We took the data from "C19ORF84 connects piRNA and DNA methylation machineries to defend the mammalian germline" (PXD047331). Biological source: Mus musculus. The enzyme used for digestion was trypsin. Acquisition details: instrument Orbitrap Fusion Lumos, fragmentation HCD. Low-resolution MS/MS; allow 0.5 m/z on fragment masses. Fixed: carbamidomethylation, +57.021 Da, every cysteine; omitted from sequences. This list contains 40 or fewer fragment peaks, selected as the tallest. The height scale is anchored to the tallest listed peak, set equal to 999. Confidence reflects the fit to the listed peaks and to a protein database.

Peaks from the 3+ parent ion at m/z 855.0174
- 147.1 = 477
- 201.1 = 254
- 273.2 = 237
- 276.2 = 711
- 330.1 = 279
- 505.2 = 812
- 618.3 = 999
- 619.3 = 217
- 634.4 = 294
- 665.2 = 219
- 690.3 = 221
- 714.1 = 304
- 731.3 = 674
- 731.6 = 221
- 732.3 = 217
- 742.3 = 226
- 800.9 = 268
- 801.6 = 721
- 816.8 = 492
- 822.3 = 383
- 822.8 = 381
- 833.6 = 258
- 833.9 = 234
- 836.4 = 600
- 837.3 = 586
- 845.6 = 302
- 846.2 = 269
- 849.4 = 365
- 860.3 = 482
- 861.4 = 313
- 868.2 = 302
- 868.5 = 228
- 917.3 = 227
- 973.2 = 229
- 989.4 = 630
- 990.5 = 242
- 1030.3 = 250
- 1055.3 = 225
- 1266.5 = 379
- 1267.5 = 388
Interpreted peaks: 276.2: y2+ +TR; 505.2: y4+ +ND; 618.3: y5+ +L; 731.3: y6+ +L; 860.3: y7+ +E; 989.4: y8+ +E; 714.1: b12++; 917.3: b15++ +M(ox)EE; 973.2: b16++ +L; 1030.3: b17++ +L; 742.3: b7-H3PO4+; 665.2: b12-H3PO4++; 868.2: b15-H3PO4++; 822.3: precursor-H3PO4+++; 849.4: precursor-H2O+++; 619.3: y5+ iso1; 861.4: y7+ iso1; 990.5: y8+ iso1
Hits: {"KKDEGS(ph)DIDDEDM(ox)EELLNDTR": "70%", "other": "30%"}